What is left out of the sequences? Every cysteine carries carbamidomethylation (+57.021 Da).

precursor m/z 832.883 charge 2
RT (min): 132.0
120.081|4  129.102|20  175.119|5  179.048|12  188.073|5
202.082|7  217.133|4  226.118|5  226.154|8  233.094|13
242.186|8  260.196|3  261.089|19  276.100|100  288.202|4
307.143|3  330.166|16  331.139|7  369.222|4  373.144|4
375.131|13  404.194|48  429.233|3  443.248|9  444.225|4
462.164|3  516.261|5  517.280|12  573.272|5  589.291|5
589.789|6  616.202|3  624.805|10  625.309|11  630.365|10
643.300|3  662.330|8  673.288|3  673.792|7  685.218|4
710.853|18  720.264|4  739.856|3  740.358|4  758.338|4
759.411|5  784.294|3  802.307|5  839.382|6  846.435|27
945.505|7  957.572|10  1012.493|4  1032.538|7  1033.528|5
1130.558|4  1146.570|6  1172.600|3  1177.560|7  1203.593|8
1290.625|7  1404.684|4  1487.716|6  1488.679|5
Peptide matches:
* MENSGNSVSEIIKPC, 0.99
Molecular formula: C67H113N19O26S2
Share of listed intensity explained: 63%
Species: Homo sapiens
Observed mass: 1663.751 Da
Peak labels: 179.05 -> y1, 202.08 -> NS internal, 226.15 -> KP internal, 233.09 -> a2, 242.19 -> IK internal, 261.09 -> b2, 276.10 -> y2, 330.17 -> SEI internal, 373.14 -> NSGN internal, 375.13 -> b3, 404.19 -> y3, 429.23 -> VSEI internal, 443.25 -> SEII internal, 462.16 -> b4, 517.28 -> y4, 616.20 -> b6-NH3, 630.37 -> y5, 720.26 -> b7, 759.41 -> y6, 802.31 -> b8-NH3, 846.44 -> y7, 945.51 -> y8, 1032.54 -> y9, 1146.57 -> y10, 1203.59 -> y11, 1290.63 -> y12, 1404.68 -> y13

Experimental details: Sample origin: Homo sapiens. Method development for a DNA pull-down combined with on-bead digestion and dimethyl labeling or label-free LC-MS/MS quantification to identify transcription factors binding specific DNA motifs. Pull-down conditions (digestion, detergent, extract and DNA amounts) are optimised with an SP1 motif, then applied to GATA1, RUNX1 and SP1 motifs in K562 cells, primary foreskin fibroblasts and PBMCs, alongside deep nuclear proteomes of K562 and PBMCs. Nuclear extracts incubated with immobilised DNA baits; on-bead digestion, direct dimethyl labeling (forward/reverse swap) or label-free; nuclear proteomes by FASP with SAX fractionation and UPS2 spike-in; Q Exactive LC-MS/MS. Fragmentation type: HCD.